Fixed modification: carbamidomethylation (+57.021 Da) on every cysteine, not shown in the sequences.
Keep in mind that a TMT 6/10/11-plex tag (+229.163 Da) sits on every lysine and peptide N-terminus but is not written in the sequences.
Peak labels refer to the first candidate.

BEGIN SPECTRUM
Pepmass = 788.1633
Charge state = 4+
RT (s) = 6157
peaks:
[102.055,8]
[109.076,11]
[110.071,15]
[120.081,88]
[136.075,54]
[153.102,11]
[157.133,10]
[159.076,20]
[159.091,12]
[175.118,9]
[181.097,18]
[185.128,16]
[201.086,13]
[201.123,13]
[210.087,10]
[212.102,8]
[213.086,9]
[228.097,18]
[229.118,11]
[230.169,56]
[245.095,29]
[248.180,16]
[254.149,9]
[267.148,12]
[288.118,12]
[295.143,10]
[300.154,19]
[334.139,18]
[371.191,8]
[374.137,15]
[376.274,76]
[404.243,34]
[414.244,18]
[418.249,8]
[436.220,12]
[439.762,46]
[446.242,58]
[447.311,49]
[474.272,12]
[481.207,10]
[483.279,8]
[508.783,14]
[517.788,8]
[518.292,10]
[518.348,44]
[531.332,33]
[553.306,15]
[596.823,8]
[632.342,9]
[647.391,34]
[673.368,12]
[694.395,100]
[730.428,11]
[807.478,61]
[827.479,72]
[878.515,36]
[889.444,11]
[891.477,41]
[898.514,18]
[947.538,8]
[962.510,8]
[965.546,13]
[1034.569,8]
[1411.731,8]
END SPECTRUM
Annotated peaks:
y1: 376.274
y2: 447.311
y3: 518.348
y4: 647.391
y6: 891.477
y6^2+: 446.242
y7: 962.510
b2: 418.249
b3: 531.332
b4: 694.395
b5: 807.478
b6: 878.515
b7: 965.546
y5-64: 730.428
y6-64: 827.479
y6-64^2+: 414.244
y7-64: 898.514
b7-18: 947.538
b8-18: 1034.569
int. LA-28: 157.133
int. AS: 159.076
int. LA: 185.128
int. AE: 201.086
int. SL: 201.123
int. DI: 229.118
int. PM[+15.9949]: 245.095
int. FF-28: 267.148
int. SAE: 288.118
int. FF: 295.143
int. ADI: 300.154
int. FAD: 334.139
int. ADIA: 371.191
int. PM[+15.9949]E: 374.137
int. FFAD: 481.207
imm. E: 102.055
imm. F: 120.081
imm. Y: 136.075
whole tag: 230.169
Peptide call: TSLYLASSASAEFFADIALAPM[+15.9949]EAAK - high, 90%
Modifications: oxidation on M22; Chemical formula: C137[13C]8H227N29[15N]2O44S; Precursor mass error: -5.3 ppm; Explained intensity: 76%; Cleavages seen: 12 of 25; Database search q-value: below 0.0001; Source protein: Solute carrier family 25 member 3 (Slc25a3, Q8VEM8); Location: 157-182; Taxon: Mus musculus; Precursor neutral mass: 3148.624 Da

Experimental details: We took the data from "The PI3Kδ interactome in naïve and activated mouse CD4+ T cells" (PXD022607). The sample derives from Mus musculus. Sample details: material: CD4+ T cell blasts; extract: streptavidin affinity purification; mixed: p110δ-AviTag vs control pull-down, unstimulated vs TCR-stimulated. The enzyme used for digestion was trypsin. Tandem mass spectra were obtained on Q Exactive Plus by means of HCD fragmentation.